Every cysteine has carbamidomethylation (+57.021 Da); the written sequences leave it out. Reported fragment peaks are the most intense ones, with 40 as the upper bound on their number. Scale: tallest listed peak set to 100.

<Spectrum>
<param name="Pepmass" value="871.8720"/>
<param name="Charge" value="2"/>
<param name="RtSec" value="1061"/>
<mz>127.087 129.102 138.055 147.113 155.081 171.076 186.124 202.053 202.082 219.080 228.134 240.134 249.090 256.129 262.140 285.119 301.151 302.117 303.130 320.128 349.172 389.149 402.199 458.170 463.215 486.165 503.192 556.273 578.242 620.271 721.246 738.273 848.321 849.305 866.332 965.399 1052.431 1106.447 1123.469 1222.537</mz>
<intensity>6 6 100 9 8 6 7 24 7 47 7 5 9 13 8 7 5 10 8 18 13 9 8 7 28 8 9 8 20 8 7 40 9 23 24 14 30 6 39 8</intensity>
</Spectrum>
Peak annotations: y1 147.113; y2 262.140; y3 349.172; y4 463.215; y5 578.242; y6 738.273; y7 866.332; y8 965.399; y9 1052.431; y10 1123.469; y11 1222.537; b2 219.080; b3 320.128; b6 620.271; y1-H2O 129.102; y6-NH3 721.246; y7-H2O 848.321; y7-NH3 849.305; y10-NH3 1106.447; b2-CH4SO 155.081; b3-CH4SO 256.129; b3-H2O 302.117; b4-H2O 389.149; b5-H2O 503.192; b6-CH4SO 556.273; int SN 202.082; int VQ 228.134; int M[Oxidation]T 249.090; int TSN-H2O 285.119; int SNV 301.151; int TSN 303.130; int TSNV 402.199
Best match: AM[Oxidation]TSNVASVQCDNSDK
Match confidence: 99%
PTMs: oxidation on M2; Elemental formula: C66H111N21O30S2; Theoretical neutral mass: 1741.7247 Da; Backbone bonds with an ion: 13 of 15; Order taken from the database: A1-M2, S4-N5

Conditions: Sample organism: Homo sapiens. Experimental condition: clinical group: histologically normal; time: adult; material: platelets; extract: basic reversed-phase peptide fractionation; method: basic reversed-phase fractionation, LTQ Orbitrap Velos; fraction: 24. The digesting enzyme was trypsin. Fragment ions were generated by HCD.